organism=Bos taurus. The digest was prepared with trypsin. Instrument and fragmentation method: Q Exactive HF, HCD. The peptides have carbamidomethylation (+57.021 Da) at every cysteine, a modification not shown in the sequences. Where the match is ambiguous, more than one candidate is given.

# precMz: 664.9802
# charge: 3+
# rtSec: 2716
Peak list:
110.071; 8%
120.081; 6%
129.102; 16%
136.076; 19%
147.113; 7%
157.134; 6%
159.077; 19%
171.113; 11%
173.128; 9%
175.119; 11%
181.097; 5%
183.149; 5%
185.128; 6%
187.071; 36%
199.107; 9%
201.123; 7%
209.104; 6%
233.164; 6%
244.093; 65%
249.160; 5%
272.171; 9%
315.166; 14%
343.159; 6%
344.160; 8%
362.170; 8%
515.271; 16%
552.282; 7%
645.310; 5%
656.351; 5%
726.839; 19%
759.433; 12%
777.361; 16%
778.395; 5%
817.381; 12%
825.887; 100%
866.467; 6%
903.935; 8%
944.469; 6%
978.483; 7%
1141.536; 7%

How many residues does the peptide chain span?
Number of residues: 16.

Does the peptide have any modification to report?
The answer is no.

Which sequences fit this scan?
DAGVPTYMYEFQYRPR
Probability correct: 0.99

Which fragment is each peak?
120.081  immonium F
136.076  immonium Y
159.077  a2
171.113  PT-CO internal
175.119  y1
181.097  PT-H2O internal
187.071  b2
199.107  PT internal
244.093  b3
272.171  y2
315.166  a4
343.159  b4
344.160  PTY-H2O internal
362.170  PTY internal
645.310  y9++
726.839  y10++
777.361  y11++
817.381  y12-NH3++
825.887  y12++
866.467  y6
903.935  y14++
978.483  y7-NH3
1141.536  y8-NH3

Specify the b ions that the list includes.
b2, b3 and b4.

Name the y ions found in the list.
y1, y2, y6, y9, y10, y11, y12 and y14.